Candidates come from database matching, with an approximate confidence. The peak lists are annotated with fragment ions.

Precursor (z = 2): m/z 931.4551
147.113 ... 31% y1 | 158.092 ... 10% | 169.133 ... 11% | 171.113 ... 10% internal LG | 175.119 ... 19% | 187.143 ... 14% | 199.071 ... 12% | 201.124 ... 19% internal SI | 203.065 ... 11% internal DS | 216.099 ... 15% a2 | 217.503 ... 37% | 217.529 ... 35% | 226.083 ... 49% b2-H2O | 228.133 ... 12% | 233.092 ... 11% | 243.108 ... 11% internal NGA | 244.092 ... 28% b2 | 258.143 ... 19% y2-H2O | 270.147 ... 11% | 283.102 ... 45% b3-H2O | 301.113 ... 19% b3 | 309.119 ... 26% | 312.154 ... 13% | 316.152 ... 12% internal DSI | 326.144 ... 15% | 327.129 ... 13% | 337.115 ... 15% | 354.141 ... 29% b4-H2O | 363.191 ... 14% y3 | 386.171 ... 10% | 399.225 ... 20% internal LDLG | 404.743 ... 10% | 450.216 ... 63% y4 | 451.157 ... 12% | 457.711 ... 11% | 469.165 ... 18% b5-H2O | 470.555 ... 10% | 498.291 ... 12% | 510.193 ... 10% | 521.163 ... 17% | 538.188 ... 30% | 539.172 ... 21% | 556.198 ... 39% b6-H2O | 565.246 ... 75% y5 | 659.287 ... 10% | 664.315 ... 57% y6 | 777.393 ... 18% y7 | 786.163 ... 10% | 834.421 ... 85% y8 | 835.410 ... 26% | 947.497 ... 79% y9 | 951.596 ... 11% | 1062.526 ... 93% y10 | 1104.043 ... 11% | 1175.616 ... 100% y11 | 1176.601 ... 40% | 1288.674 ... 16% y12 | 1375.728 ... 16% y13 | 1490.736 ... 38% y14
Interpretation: ENGADSILDLGLVDSSEK
P(correct): 0.99
Modifications: none; Molecular formula: C77H128N20O33; Monoisotopic mass: 1860.8953 Da; Precursor mass error: +0.2 ppm; Cleavages seen: 15 of 17; Order not shown by the fragments: E1-N2, S16-E17

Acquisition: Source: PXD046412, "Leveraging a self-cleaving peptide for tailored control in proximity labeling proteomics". Sample origin: Homo sapiens. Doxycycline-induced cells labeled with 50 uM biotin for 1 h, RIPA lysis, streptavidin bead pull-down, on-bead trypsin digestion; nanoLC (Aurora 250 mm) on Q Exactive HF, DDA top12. Peptides were produced with trypsin as the protease. The mass spectrometer was Q Exactive HF. Fragments with a clear isotope pattern were recalculated as singly charged ions.